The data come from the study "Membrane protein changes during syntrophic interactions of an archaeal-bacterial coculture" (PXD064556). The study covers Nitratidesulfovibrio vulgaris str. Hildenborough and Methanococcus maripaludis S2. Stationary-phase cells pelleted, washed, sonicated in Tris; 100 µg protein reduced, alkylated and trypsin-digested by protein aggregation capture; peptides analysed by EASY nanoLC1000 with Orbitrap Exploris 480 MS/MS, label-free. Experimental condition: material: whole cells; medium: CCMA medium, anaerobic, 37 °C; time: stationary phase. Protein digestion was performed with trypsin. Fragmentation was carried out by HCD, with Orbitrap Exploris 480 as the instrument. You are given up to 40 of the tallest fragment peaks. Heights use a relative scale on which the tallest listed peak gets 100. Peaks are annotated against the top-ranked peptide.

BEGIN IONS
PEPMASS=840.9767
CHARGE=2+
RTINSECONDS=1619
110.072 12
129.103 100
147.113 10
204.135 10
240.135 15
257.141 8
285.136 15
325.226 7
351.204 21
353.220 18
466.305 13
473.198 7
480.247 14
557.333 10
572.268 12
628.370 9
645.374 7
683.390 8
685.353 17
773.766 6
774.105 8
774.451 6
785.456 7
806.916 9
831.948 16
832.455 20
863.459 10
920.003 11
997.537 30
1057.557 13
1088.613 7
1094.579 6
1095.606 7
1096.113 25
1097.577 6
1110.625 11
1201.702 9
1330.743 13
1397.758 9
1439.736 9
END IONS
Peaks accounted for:
m/z 147.11: y1+ +K
m/z 204.14: y2+ +G
m/z 351.20: y3+ +F
m/z 480.25: y4+ +E
m/z 645.37: b5+
m/z 1088.61: b9+
m/z 1201.70: b10+ +I
m/z 1330.74: b11+ +E
m/z 129.10: y1-H2O+
m/z 832.46: prec-NH3++
Candidate sequences:
1. RVEIFKSEVIEFGK	45%
2. RVEIFKSEVLEFGK	45%